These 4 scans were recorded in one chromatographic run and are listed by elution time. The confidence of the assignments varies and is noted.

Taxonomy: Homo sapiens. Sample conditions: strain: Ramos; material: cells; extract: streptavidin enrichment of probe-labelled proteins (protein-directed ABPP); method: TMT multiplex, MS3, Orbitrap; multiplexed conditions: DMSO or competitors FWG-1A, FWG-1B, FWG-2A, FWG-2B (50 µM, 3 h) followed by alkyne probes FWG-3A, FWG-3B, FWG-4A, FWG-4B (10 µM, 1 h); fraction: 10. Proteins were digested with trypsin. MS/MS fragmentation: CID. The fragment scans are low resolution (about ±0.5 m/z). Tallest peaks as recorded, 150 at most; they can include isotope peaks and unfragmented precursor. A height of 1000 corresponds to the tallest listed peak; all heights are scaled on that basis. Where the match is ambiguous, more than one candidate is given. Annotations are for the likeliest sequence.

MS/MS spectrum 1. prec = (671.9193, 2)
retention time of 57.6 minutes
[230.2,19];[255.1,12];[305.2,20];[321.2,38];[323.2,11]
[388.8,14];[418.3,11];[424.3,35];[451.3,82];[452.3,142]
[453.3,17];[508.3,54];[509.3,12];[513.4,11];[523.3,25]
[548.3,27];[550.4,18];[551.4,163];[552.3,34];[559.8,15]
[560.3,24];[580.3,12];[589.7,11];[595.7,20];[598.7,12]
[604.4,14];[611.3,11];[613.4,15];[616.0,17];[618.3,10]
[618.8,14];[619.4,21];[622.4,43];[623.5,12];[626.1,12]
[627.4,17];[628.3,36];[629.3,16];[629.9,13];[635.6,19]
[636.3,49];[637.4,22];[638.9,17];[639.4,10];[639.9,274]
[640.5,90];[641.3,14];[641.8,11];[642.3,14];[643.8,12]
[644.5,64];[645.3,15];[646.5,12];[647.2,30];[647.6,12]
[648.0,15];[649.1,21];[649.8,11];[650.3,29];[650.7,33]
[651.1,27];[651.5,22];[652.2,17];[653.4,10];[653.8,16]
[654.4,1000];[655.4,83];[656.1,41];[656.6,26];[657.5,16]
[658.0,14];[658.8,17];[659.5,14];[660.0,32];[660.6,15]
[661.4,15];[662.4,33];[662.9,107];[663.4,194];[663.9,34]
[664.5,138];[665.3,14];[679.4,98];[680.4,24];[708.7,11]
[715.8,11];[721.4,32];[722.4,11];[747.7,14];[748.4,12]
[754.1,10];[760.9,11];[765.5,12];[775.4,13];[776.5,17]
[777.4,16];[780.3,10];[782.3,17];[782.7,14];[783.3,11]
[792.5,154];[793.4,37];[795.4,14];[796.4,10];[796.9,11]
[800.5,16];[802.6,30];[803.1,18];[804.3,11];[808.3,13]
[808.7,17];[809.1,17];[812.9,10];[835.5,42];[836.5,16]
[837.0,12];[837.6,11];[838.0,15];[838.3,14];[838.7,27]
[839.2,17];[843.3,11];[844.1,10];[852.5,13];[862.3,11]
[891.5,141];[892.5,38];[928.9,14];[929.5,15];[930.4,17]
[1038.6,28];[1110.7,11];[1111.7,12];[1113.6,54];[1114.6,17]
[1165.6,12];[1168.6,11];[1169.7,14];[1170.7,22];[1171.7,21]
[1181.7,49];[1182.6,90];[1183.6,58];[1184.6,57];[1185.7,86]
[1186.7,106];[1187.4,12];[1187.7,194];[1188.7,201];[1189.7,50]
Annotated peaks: 451.3 [y1 +K(+304.21)], 508.3 [y2 +G], 622.4 [y3 +N], 679.4 [y4 +G], 792.5 [y5 +I], 891.5 [y6 +V], 452.3 [b1 +(+304.21)-F], 551.4 [b2 +V], 664.5 [b3 +I], 721.4 [b4 +G], 835.5 [b5 +N], 662.4 [y4-17], 424.3 [a1], 523.3 [a2], 662.9 [precursor-18^2], 453.3 [b1 isotope], 509.3 [y2 isotope], 552.3 [b2 isotope], 623.5 [y3 isotope], 665.3 [b3 isotope], 680.4 [y4 isotope], 722.4 [b4 isotope], 793.4 [y5 isotope], 836.5 [b5 isotope]
Candidate: (+304.21)-FVIGNGK(+304.21) (confidence 95%)

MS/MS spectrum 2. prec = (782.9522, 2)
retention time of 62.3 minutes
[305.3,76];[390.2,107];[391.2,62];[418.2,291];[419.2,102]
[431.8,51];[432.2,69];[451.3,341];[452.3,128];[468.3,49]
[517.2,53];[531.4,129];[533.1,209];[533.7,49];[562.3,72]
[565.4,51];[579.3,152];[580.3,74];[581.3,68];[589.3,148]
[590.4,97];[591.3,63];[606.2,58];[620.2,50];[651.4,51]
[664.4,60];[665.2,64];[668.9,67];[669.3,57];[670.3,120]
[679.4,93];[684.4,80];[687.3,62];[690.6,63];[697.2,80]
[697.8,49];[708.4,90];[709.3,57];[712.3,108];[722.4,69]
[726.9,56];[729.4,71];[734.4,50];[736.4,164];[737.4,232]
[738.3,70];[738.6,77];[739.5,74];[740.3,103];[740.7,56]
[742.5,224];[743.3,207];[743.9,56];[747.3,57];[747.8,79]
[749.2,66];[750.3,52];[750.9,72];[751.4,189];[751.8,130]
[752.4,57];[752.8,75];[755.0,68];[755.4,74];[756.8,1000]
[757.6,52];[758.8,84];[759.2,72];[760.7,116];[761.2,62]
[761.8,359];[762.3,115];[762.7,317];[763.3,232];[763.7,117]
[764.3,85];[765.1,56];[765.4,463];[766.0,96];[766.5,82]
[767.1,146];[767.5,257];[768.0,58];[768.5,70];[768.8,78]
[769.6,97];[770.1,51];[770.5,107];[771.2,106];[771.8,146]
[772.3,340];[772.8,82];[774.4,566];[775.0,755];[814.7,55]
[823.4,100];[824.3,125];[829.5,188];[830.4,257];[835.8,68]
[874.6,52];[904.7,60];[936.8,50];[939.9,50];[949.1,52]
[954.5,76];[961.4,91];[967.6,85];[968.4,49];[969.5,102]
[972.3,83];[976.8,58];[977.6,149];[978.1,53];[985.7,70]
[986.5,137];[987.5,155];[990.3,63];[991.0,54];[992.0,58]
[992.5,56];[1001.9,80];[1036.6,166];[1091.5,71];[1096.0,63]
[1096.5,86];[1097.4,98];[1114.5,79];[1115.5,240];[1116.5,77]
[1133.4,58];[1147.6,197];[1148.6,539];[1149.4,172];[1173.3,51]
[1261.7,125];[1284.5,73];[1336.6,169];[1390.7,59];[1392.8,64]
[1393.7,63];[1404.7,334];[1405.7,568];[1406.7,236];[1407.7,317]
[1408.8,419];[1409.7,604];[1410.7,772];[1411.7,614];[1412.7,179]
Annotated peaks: 451.3 [y1 +K(+304.21)], 579.3 [y2 +Q], 742.5 [y3 +Y], 829.5 [y4 +S], 1147.6 [y7 +GNF], 418.2 [b1 +(+304.21)-L], 589.3 [b3 +GN], 736.4 [b4 +F], 823.4 [b5 +S], 986.5 [b6 +Y], 1114.5 [b7 +Q], 562.3 [y2-17], 969.5 [b6-17], 1096.5 [b7-18], 390.2 [a1], 419.2 [b1 isotope], 452.3 [y1 isotope], 580.3 [y2 isotope]
Candidate: (+304.21)-LGNFSYQK(+304.21) (confidence 80%)

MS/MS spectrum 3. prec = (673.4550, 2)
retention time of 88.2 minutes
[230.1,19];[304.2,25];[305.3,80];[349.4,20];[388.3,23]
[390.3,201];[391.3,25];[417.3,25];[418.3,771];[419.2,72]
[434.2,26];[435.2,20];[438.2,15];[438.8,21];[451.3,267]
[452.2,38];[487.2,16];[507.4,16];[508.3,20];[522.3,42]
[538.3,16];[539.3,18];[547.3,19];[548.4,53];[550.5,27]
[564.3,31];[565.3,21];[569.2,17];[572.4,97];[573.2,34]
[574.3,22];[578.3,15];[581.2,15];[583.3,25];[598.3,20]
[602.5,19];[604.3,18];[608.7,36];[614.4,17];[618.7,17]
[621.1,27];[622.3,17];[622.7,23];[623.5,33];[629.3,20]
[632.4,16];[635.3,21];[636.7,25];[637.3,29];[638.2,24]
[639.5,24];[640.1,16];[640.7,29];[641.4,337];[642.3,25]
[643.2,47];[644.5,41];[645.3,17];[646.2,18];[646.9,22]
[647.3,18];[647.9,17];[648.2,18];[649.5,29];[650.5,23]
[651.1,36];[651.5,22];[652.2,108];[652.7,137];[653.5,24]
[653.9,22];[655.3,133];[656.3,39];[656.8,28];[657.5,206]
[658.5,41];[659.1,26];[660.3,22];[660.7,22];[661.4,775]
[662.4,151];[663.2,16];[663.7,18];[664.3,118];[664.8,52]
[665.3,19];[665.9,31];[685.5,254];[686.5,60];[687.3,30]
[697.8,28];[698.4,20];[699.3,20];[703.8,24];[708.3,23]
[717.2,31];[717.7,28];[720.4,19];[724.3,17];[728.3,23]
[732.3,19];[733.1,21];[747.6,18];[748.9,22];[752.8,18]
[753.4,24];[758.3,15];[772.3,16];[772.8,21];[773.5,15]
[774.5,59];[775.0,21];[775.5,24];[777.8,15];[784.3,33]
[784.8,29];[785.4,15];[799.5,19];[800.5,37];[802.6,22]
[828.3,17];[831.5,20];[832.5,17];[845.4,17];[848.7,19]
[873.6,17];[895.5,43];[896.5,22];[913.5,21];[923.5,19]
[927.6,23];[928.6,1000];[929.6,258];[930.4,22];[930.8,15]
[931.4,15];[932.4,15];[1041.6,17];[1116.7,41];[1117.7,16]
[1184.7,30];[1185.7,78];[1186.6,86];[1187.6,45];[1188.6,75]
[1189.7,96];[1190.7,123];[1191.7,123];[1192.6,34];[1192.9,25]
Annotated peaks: 451.3 [y1 +K(+304.21)], 564.3 [y2 +I], 661.4 [y3 +P], 774.5 [y4 +I], 831.5 [y5 +G], 928.6 [y6 +P], 418.3 [b1 +(+304.21)-L], 572.4 [b3 +PG], 685.5 [b4 +I], 895.5 [b6 +PI], 434.2 [y1-17], 390.3 [a1], 657.5 [a4], 664.3 [precursor-18^2], 419.2 [b1 isotope], 452.2 [y1 isotope], 662.4 [y3 isotope], 686.5 [b4 isotope], 896.5 [b6 isotope], 929.6 [y6 isotope]
Candidate: (+304.21)-LPGIPIK(+304.21) (confidence 90%)

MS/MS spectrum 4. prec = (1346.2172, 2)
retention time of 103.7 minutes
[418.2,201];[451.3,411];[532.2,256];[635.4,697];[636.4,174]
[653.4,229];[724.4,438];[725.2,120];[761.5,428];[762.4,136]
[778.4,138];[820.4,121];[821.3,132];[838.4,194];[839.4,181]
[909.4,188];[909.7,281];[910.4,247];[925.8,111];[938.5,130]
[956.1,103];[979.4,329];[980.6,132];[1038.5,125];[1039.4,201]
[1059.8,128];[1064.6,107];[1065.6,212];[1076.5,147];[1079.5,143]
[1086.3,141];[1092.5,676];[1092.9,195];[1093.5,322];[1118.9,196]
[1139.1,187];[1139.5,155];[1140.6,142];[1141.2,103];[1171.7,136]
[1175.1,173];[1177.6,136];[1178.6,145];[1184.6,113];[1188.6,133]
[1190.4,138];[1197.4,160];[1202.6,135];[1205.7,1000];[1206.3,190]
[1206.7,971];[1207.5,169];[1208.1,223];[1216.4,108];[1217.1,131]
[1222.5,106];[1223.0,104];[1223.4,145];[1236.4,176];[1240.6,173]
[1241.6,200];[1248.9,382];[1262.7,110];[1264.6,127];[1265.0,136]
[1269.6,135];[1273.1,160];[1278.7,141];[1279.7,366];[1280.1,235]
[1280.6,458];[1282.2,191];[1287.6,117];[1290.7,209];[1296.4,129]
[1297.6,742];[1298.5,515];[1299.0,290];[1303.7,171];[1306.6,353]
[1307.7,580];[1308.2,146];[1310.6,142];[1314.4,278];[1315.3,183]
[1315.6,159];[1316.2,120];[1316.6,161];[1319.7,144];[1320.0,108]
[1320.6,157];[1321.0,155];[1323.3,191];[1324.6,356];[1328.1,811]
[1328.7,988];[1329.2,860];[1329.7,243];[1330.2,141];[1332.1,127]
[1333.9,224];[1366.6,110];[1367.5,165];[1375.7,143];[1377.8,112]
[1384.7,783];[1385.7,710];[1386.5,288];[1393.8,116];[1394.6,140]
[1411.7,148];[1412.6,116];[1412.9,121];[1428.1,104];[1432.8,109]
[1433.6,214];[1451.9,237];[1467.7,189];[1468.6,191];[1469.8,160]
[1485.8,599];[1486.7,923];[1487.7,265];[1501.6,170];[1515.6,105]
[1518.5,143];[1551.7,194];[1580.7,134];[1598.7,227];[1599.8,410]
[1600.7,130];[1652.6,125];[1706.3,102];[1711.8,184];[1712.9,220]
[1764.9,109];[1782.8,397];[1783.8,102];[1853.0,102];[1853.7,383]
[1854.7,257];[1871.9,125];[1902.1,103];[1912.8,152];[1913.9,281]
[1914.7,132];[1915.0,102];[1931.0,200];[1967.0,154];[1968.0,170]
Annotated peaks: no ion series assigned
Candidate: no reliable match